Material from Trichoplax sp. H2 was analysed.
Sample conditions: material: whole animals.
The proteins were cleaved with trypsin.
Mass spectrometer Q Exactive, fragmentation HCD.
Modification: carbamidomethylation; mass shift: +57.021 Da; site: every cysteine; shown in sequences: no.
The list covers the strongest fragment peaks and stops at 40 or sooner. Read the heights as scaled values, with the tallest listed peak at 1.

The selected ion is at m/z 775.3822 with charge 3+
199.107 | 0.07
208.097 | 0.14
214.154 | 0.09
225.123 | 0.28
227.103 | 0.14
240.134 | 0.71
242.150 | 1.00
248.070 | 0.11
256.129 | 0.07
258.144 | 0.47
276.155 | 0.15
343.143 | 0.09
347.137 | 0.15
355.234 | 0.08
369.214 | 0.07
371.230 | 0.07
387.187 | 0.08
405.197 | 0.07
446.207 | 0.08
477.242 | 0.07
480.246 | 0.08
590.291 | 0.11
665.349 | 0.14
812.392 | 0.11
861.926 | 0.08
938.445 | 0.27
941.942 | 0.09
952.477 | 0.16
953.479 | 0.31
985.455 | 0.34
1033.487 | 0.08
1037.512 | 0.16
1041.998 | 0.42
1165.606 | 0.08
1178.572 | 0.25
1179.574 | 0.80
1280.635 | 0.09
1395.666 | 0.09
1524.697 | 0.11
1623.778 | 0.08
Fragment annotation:
214.154 a2
225.123 b2-17
242.150 b2
248.070 internal-SC
258.144 y2-18
276.155 y2
347.137 internal-SCV
355.234 b3
387.187 y3-18
405.197 y3
446.207 internal-SCVV
665.349 y5
812.392 y14(2+)
861.926 y15(2+)
938.445 y8
941.942 y16(2+)
985.455 y17(2+)
1033.487 y18-17(2+)
1037.512 y9
1041.998 y18(2+)
1165.606 y10
1280.635 y11
1395.666 y12
1524.697 y13
1623.778 y14
Peptide call: LQISCVVEDDKVGTDFLEEK 99%
Modifications: only the fixed ones; Formula: C100H162N24O37S; Calculated monoisotopic mass: 2323.1253 Da; Precursor error: -0.2 ppm; Explained intensity: 60%; Bonds covered: 14 of 19; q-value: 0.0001; Protein match: Translation elongation factor EF1B beta/delta subunit guanine nucleotide exchange domain-containing protein (TRIADDRAFT_38008, B3S2B9); Protein positions: 58-77; Measured neutral mass: 2323.125 Da; Order not shown by the fragments: L1-Q2, G13-D15, F16-L17, E19-K20
Probably mixed in: GSILPEPFEVEFGK, 2+, precursor 774.90. Ions: b4 371.230, y4 480.246, y8 952.477, y10 1178.572